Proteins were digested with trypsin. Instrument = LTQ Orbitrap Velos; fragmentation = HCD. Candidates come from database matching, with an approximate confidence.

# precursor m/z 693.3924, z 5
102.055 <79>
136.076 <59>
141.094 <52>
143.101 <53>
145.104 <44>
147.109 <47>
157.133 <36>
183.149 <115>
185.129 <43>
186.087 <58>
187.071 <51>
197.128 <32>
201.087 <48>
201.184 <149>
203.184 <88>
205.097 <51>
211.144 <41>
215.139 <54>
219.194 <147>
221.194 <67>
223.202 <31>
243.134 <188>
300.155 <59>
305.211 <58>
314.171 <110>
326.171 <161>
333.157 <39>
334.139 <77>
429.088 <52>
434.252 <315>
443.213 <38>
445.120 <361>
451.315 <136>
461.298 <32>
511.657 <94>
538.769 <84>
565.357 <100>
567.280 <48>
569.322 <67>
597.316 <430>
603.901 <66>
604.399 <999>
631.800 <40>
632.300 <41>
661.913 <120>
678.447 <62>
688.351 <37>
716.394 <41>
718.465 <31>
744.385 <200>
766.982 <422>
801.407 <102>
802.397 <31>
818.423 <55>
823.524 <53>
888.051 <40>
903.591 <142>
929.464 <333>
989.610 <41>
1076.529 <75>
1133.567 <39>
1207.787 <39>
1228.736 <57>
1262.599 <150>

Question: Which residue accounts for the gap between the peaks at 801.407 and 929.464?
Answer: Subtraction gives 128.057, which matches the residue mass of glutamine (Q) (128.059).

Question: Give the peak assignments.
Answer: 451.315 [y(1) +K(itraq8)]; 565.357 [y(2) +N]; 678.447 [y(3) +L]; 1207.787 [y(5) +PK(itraq8)]; 604.399 [y(5)++]; 661.913 [y(6)++ +D]; 718.465 [y(7)++ +I]; 766.982 [y(8)++ +P]; 511.657 [y(8)+++]; 823.524 [y(9)++ +L]; 888.051 [y(10)++ +E]; 434.252 [b(1) +(itraq8)-E]; 597.316 [b(2) +Y]; 744.385 [b(3) +F]; 801.407 [b(4) +G]; 929.464 [b(5) +Q]; 1076.529 [b(6) +F]; 1133.567 [b(7) +G]; 1262.599 [b(8) +E]; 569.322 [a(2)]; 716.394 [a(3)]; 157.133 [int. AI-CO]; 183.149 [int. LP-CO]; 185.129 [int. AI]; 186.087 [int. GQ]; 187.071 [int. GE]; 201.087 [int. EA]; 205.097 [int. FG]; 211.144 [int. LP]; 215.139 [int. EI-CO]; 243.134 [int. EI]; 300.155 [int. GEI]; 314.171 [int. IEA]; 326.171 [int. PID]; 333.157 [int. FGQ]; 334.139 [int. FGE]; 443.213 [int. EIEA]; 102.055 [E immonium]; 136.076 [Y immonium]; 305.211 [whole tag]; 802.397 [b(4) M+1]

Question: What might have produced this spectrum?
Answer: (itraq8)-EYFGQFGEIEAIELPIDPK(itraq8)LNK(itraq8), 99%

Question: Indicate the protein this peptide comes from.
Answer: Heterogeneous nuclear ribonucleoprotein A/B (Hnrnpab, A6HE59, Rattus norvegicus), residues 177 to 198 (not unique: other genes encoding it, 1).

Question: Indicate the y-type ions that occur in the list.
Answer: y1, y2, y3, y5, y6, y7, y8, y9 and y10.